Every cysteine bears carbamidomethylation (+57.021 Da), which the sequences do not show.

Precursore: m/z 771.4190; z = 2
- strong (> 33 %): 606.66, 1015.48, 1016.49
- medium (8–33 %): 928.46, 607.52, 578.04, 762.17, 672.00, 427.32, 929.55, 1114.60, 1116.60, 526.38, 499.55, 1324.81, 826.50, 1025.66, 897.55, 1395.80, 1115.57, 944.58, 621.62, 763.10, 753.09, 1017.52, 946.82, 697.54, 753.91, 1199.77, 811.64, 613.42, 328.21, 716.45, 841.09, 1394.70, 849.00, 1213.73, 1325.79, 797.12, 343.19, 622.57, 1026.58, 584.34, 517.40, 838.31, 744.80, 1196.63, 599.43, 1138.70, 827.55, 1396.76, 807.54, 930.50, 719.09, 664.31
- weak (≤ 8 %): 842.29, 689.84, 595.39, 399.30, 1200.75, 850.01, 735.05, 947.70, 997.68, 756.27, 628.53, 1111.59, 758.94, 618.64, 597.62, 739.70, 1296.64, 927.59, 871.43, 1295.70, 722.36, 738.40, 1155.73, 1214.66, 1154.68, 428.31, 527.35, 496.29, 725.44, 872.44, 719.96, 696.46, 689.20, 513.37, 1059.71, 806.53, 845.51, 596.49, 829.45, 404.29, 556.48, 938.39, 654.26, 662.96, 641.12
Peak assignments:
ion	m/z
y4	404.29
y5	517.40
y7	716.45
y8	845.51
y12	1199.77
b3	343.19
b5	513.37
b6	584.34
b7	697.54
b8	826.50
b9	897.55
b10	1025.66
b11	1138.70
b13	1324.81
b14	1395.80
b5-NH3	496.29
a6	556.48
b8 isotope	827.55
b10 isotope	1026.58
y12 isotope	1200.75
b13 isotope	1325.79
b14 isotope	1396.76
Putative peptide: RADVAALEAQLGEAK (99%)
Precursor mass error: +1.6 ppm
Intensity explained: 20%
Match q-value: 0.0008
Protein match: Uncharacterized protein (CHLRE_10g428050v5, A0A2K3D9M9)
Protein positions: 137-151
Precursor neutral mass: 1540.823 Da

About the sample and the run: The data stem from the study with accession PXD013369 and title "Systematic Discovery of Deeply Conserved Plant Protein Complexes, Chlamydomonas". The sample was prepared from Chlamydomonas reinhardtii. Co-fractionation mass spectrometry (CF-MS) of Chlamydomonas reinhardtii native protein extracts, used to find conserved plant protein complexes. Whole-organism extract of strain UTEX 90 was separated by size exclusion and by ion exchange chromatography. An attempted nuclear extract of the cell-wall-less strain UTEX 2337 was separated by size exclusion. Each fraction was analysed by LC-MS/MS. The sample: run type: fraction series; strain: UTEX 2337 (cell wall-less); material: whole cells; extract: nuclear extract (CelLytic PN kit); method: size exclusion fractionation (BioSep-SEC-s4000), Orbitrap Fusion; fraction: 27. Digestion protease: trypsin. Fragment masses are of low resolution, good to about 0.5 m/z.